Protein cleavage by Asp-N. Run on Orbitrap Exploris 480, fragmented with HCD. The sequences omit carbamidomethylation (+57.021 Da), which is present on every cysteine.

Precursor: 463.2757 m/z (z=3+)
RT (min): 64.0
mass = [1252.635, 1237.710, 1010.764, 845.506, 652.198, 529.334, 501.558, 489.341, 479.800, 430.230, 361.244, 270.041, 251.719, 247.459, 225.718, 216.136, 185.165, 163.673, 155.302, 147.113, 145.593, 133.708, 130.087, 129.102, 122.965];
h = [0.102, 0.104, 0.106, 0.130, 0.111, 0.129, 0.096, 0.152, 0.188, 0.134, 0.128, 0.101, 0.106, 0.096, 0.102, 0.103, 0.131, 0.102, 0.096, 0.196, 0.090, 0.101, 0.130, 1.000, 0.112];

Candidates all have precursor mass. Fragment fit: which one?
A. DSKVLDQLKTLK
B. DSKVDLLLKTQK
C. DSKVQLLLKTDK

A fits best.

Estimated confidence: 0.99
Matched peaks: 129.102 y1-H2O+ | 130.087 y1-NH3+ | 147.113 y1+ | 361.244 y3+ | 430.230 b4+ | 479.800 y8++ | 489.341 y4+ | 529.334 y9++ | 845.506 y7+